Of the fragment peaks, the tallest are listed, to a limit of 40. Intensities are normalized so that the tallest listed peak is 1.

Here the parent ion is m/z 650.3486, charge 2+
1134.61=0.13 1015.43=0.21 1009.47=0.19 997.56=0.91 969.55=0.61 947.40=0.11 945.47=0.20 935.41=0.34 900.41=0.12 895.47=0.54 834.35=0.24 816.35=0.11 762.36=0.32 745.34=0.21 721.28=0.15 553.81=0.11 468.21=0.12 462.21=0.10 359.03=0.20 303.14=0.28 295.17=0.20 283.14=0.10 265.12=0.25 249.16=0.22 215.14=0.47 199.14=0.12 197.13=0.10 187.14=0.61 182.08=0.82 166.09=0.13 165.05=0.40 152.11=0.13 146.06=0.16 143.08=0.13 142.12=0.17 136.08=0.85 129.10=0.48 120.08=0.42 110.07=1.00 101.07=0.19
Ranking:
* IYQPREPLHF (confidence 0.75)
Annotation: y1 at 166.09, y2 at 303.14, y7 at 895.47, b8 at 997.56, b9 at 1134.61, a2 at 249.16, a8 at 969.55, immonium Q at 101.07, immonium H at 110.07, immonium F at 120.08, immonium Y at 136.08

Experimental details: Taxonomy: Homo sapiens. The sample: extract: MHC class I immunoprecipitated peptides. Sample preparation did not include digestion with a protease. The instrument in this experiment was orbitrap.